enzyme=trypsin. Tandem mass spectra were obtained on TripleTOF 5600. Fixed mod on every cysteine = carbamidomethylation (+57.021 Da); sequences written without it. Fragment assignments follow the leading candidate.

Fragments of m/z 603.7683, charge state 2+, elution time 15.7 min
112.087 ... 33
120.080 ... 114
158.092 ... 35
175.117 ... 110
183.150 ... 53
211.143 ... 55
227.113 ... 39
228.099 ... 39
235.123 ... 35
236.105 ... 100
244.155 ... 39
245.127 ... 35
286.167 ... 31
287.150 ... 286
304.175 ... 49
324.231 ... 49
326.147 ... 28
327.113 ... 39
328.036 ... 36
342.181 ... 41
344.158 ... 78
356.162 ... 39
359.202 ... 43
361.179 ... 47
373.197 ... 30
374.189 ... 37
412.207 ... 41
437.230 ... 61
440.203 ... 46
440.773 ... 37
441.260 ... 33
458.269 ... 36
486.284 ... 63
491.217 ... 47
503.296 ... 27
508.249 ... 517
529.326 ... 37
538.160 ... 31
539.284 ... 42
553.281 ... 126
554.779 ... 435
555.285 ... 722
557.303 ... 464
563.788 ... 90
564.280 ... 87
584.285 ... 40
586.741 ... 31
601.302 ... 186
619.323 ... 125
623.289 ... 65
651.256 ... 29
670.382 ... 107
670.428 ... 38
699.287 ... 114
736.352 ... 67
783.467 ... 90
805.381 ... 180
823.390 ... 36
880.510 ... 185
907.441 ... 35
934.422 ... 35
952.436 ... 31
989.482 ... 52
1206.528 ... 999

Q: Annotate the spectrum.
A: 175.117: y1, 361.179: y3, 508.249: y4, 623.289: y5, 736.352: y6, 304.175: b2, 699.287: b5, 158.092: y1-17, 344.158: y3-17, 491.217: y4-17, 805.381: y7-98, 286.167: b2-18, 287.150: b2-17, 373.197: b3-98, 486.284: b4-98, 601.302: b5-98, 934.422: b8-98, 554.779: p-98(2+), 1206.528: p, 112.087: imm R-17, 120.080: imm F

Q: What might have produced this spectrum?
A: FRS(ph)LDFGER
ID confidence: very strong

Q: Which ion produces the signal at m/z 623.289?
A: The peak at m/z 623.289 is the ion y5, which here means the last 5 residues (DFGER), charge 1+.

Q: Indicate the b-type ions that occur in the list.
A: b2 and b5.